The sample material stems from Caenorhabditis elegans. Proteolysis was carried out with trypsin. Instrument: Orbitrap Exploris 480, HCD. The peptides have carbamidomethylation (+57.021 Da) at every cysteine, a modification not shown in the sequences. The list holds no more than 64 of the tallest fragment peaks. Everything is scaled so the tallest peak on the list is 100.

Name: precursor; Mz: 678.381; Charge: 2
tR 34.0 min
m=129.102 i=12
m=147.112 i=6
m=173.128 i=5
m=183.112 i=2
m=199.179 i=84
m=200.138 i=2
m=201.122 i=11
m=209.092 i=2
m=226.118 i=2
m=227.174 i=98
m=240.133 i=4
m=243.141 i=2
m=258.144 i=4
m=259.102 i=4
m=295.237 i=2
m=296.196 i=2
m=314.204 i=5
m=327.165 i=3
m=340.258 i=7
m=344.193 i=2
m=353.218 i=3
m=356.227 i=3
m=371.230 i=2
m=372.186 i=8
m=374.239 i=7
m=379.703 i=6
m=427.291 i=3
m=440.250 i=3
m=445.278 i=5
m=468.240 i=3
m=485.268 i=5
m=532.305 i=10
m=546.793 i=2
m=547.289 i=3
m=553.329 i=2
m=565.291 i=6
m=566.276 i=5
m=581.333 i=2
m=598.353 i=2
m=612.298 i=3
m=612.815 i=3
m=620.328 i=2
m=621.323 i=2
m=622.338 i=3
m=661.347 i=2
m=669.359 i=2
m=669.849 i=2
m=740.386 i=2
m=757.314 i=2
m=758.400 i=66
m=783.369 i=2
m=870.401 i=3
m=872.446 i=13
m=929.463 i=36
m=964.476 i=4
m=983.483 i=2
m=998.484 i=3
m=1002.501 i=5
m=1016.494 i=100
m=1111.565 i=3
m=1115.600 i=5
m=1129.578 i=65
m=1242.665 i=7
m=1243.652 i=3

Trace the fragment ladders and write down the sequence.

Precursor: m/z 678.381; charge: 2+; neutral mass: 1354.747 Da.

y ladder, starting at 19.018 for water plus a proton, read from the C-terminus:
y1 147.112: +128.094 = K
y ion 374.239: +227.127 = tentatively A + R, or L/I + N, or Q + V, order unknown
y ion 445.278: +71.039 = A
y ion 532.305: +87.027 = S
y ion 661.347: +129.042 = E
y ion 758.400: +97.053 = P
y ion 872.446: +114.046 = N
y ion 929.463: +57.017 = G
y ion 1016.494: +87.031 = S
y ion 1129.578: +113.084 = L/I
y ion 1242.665: +113.087 = L/I
Beyond the last y ion, up to the whole peptide (MH+): 113.09 = L/I

b series read N-terminus first; origin at a proton (1.007):
b2 227.174: +226.167 = maybe L/I + L/I
b3 340.258: +113.084 = L/I
b4 427.291: +87.033 = S
b6 598.353: +171.062 = tentatively G + N, order unknown

Combined: LLLSGNPESA[227.127 Da]K. These steps give only the mass of each gap. Any L could be I.

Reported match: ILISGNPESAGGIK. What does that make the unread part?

227.127 Da is GGI, whose residues add up to 227.127.
Peptide mass: 1354.746 Da (calculated).

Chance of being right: 0.99
Peak labels:
147.112	y1 +K
374.239	y4 +GGI
445.278	y5 +A
532.305	y6 +S
661.347	y7 +E
758.400	y8 +P
379.703	y8++
872.446	y9 +N
929.463	y10 +G
1016.494	y11 +S
1129.578	y12 +I
565.291	y12++
1242.665	y13 +L
227.174	b2 +IL
340.258	b3 +I
427.291	b4 +S
598.353	b6 +GN
129.102	y1-H2O
356.227	y4-H2O
740.386	y8-H2O
998.484	y11-H2O
1111.565	y12-H2O
199.179	a2
173.128	IS-CO internal
183.112	IS-H2O internal
201.122	IS internal
240.133	ISG-H2O internal
258.144	ISG internal
259.102	SGN internal
296.196	LIS-H2O internal
314.204	LIS internal
372.186	ISGN internal